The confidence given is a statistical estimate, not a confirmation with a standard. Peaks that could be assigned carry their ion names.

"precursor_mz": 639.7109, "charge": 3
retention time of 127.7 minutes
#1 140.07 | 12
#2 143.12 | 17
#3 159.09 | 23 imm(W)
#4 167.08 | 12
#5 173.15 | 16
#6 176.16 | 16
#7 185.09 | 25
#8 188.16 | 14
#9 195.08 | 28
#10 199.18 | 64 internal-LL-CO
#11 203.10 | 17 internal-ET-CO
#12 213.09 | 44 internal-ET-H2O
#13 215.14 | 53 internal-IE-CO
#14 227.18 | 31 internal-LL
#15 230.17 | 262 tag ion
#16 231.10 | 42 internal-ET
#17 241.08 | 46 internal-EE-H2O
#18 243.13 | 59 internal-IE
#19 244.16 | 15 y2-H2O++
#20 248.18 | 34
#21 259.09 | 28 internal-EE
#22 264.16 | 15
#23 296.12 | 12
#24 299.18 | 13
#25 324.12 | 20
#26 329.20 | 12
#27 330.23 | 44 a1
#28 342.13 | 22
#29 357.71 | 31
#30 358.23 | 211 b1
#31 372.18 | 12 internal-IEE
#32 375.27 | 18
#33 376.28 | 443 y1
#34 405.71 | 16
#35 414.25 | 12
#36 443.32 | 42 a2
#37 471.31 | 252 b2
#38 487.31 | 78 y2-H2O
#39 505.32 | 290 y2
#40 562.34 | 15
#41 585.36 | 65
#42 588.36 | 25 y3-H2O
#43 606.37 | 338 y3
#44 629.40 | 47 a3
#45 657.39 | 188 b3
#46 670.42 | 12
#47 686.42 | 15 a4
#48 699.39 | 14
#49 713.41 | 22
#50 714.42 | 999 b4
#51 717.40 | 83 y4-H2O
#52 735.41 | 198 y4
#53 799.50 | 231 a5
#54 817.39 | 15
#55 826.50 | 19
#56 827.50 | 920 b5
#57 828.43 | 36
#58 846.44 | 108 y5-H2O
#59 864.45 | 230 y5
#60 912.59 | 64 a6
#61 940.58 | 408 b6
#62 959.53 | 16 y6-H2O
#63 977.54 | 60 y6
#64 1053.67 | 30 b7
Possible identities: {"[+229.1629]-QLWGLLIEETEK[+229.1629]": "99%"}
PTMs: a TMT 6/10/11-plex tag on the N-terminus and a TMT 6/10/11-plex tag on K12
Elemental formula: C83[13C]8H147N17[15N]2O25
Calculated monoisotopic mass: 1916.1025 Da
Error: +4.4 ppm
Bond coverage: 11 of 11
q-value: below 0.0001
Observed mass: 1916.111 Da

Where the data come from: The sample was taken from Mus musculus. Recorded for this sample: material: spinal cord, Triton X-100 insoluble fraction; extract: 0.5% Triton X-100 insoluble fraction. Proteins were subjected to digestion with trypsin. MS used: Orbitrap Fusion Lumos.